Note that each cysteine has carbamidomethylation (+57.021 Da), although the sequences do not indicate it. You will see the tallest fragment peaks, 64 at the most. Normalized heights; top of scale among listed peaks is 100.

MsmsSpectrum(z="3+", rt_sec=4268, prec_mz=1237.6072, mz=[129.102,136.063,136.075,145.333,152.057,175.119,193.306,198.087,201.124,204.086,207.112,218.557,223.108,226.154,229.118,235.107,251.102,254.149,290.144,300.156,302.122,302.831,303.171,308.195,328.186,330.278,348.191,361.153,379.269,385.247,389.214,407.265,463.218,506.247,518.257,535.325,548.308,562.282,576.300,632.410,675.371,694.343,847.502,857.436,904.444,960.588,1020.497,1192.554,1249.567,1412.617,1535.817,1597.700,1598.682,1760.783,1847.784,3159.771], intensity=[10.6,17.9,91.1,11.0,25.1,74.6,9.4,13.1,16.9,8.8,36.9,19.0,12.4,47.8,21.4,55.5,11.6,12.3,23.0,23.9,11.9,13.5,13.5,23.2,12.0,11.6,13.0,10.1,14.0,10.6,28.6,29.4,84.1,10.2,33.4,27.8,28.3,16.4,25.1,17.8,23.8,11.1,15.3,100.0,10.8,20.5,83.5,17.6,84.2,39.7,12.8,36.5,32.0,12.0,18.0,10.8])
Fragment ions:
immonium Y 136.075
y1 175.119
int(SI) 201.124
a2 207.112
int(SY-CO) 223.108
int(PK) 226.154
int(LD) 229.118
b2 235.107
int(SY) 251.102
y2 290.144
int(ALD) 300.156
int(PPL) 308.195
int(DLV) 328.186
b3 348.191
y3 389.214
int(PPLV) 407.265
b4 463.218
y4 518.257
int(PPLVQ) 535.325
a5 548.308
b5 576.300
int(PKPPLV) 632.410
b6 675.371
y7 857.436
b8 904.444
y8 1020.497
y10 1192.554
y11 1249.567
y12 1412.617
y14 1597.700
y15 1760.783
y16 1847.784
Best match: YALDLVNDPKPPLVQSISYGQYGGDYPIEEVDR (0.99)
Modified residues: none
Monoisotopic mass: 3709.8152 Da
Precursor error: -4.1 ppm
Cleavages seen: 18 of 32
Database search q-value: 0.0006
Protein match: Peptidase S53 domain-containing protein (PROFUN_00982, A0A2P6N4C6)
Location: 311-343
Taxon: Planoprotostelium fungivorum
Stretches of unproven order: Y1-A2, N7-D8, P9-I17, G20-Q21, G24-D25, P27-E29

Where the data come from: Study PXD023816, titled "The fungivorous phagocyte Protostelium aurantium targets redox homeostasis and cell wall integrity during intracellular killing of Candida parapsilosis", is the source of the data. Organisms in this study: Lodderomyces parapsilosis and Planoprotostelium fungivorum. Recorded for this sample: material: amoeba trophozoite cytoplasmic granules; medium: 2 mM phosphate buffer with Candida parapsilosis as food; extract: 2% acetic acid extract of membrane pellet, 10 kDa concentrated. The digestion used trypsin. Mass spectrometer used: Q Exactive HF.